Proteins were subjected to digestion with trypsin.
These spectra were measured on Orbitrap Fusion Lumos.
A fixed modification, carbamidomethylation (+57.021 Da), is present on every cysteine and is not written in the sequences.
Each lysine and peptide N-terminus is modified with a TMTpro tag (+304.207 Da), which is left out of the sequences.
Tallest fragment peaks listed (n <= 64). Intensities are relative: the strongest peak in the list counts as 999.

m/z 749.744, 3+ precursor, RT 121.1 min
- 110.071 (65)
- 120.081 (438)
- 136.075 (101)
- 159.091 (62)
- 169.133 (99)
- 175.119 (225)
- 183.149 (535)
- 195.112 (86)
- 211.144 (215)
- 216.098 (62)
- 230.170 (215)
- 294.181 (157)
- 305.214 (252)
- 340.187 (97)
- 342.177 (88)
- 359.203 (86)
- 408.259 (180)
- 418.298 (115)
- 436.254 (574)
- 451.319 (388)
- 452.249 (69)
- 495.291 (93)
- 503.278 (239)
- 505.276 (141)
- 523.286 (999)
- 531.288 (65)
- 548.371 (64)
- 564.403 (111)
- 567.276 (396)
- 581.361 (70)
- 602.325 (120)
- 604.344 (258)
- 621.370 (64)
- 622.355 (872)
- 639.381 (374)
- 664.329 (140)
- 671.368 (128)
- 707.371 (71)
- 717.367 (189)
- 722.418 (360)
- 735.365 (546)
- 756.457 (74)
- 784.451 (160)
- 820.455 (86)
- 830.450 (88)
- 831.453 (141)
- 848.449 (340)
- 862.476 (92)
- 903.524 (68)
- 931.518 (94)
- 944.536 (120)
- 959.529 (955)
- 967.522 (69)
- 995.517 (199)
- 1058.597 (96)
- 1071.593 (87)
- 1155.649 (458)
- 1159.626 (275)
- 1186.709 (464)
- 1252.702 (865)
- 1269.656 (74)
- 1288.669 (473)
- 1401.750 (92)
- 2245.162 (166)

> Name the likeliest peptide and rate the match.
* M(+15.99)DPALFPPVPLFSGVPSR, probability 0.99

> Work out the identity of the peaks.
120.081 imm F | 175.119 y1 | 294.181 PPV internal | 305.214 whole tag | 342.177 y3-NH3 | 359.203 y3 | 452.249 b1 | 503.278 b2-CH4SO | 567.276 b2 | 602.325 y6 | 664.329 b3 | 671.368 b4-CH4SO | 707.371 a4 | 735.365 b4 | 784.451 b5-CH4SO | 820.455 a5 | 848.449 b5 | 862.476 y8 | 931.518 b6-CH4SO | 959.529 y9 | 967.522 a6 | 995.517 b6 | 1058.597 y10 | 1155.649 y11 | 1252.702 y12